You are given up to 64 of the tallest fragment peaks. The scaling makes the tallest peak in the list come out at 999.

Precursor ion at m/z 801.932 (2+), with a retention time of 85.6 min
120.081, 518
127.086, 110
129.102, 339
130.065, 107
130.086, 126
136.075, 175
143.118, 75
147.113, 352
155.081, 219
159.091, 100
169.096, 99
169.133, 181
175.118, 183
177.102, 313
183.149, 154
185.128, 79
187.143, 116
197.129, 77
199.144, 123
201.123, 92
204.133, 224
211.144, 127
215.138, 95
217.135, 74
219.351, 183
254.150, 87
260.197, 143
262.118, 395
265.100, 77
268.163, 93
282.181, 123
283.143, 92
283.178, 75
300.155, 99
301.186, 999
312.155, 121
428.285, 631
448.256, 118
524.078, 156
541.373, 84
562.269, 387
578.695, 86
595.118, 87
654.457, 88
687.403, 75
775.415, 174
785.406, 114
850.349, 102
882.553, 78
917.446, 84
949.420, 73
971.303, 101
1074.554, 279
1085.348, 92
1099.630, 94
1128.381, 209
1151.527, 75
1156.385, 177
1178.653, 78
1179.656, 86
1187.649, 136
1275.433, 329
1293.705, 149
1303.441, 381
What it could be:
1. [Carbamidomethyl]-FGLEGC[Carbamidomethyl]EVLIPALK, 0.70
Neutral mass: 1601.849 Da
Identified fragments:
m/z 120.081: Imm-F
m/z 129.102: y1-H2O
m/z 130.086: y1-NH3
m/z 147.113: y1
m/z 177.102: a1
m/z 260.197: y2
m/z 262.118: b2
m/z 282.181: internal IPA
m/z 300.155: internal GLE
m/z 428.285: y4
m/z 541.373: y5
m/z 654.457: y6
m/z 850.349: b7
m/z 882.553: y8
m/z 949.420: b8
m/z 1099.630: y10

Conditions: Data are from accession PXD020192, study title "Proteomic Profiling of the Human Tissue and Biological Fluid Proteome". Source species: Homo sapiens. Experimental condition: material: frontal cortex; clinical group: normal. Proteins were subjected to digestion with trypsin. Note that the data were acquired on Q Exactive HF with HCD fragmentation.